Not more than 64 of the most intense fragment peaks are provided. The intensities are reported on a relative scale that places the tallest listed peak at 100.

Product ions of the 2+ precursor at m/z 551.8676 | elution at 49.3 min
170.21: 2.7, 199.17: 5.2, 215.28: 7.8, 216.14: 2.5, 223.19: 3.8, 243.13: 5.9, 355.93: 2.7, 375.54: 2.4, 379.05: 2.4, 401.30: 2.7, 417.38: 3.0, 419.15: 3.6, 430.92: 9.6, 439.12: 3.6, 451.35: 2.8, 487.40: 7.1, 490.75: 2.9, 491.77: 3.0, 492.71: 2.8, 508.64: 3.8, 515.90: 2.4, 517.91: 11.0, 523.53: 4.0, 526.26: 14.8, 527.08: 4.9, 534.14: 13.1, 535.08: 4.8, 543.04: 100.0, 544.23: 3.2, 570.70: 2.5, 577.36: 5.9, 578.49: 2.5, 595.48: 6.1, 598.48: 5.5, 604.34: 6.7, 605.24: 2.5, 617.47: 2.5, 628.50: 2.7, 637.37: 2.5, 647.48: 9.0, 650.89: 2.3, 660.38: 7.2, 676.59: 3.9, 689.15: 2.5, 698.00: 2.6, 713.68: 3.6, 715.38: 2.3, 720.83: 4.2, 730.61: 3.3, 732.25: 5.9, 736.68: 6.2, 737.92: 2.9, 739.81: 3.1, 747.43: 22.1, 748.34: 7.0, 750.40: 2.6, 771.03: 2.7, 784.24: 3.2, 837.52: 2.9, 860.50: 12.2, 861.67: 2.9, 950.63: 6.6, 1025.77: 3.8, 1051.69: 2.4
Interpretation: ELISK(+6.02)FLLK(+6.02) [very strong]
PTMs: a heavy SILAC label on K5 and a heavy SILAC label on K9 | Monoisotopic mass: 1101.7200 Da | Backbone bonds with an ion: 6 of 8 | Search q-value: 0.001 | Measured neutral mass: 1101.721 Da
What each peak is: 243.13 is b2; 430.92 is y7(2+); 526.26 is y4; 527.08 is y4 M+1; 543.04 is p-H2O(2+); 577.36 is b5; 578.49 is b5 M+1; 660.38 is y5; 747.43 is y6; 748.34 is y6 M+1; 837.52 is b7; 860.50 is y7; 861.67 is y7 M+1; 950.63 is b8

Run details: Organism: Mus musculus. Experimental condition: treatment: pulsed SILAC heavy lysine diet. Protease: trypsin. Fragmentation was carried out by CID. Fragment masses are of low resolution, good to about 0.5 m/z.